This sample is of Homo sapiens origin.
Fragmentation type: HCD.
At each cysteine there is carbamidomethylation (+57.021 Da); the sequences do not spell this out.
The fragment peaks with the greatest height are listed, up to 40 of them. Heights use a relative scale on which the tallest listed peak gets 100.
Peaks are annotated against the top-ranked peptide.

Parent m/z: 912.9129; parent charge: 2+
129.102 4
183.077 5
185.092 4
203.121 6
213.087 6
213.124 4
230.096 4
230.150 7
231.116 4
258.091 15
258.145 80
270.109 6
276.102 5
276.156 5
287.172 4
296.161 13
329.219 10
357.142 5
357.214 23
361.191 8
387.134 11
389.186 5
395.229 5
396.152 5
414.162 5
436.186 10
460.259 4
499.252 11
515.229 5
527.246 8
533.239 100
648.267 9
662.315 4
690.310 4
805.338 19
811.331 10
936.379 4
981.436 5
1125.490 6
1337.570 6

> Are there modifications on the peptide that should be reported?
No, none to report.

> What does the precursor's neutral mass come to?
1823.811 Da, from (m/z − 1.00728) × 2.

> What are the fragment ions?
{"y1-H2O": 129.102, "internal-PD-CO": 185.092, "internal-VM-CO": 203.121, "internal-PD": 213.087, "internal-PC-CO": 230.096, "a3": 230.150, "internal-VM": 231.116, "internal-PC": 258.091, "b3": 258.145, "internal-PDG": 270.109, "y2": 276.156, "a4": 329.219, "internal-PDGS": 357.142, "b4": 357.214, "internal-PCE": 387.134, "internal-PDGSG": 414.162, "y3": 436.186, "y4-H2O": 515.229, "internal-PDGSGI": 527.246, "y4": 533.239, "y5": 648.267, "y6": 811.331, "y8": 981.436, "y10": 1125.490, "y12": 1337.570}

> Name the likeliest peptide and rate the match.
1. SGIVMPDGSGIYDPCEK	0.99

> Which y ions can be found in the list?
y2, y3, y4, y5, y6, y8, y10 and y12.

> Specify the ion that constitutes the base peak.
The peak at m/z 533.239 is y4: the last 4 residues (PCEK), charge 1+.

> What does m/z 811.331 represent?
The ion y6 accounts for m/z 811.331: the last 6 residues (YDPCEK), charge 1+.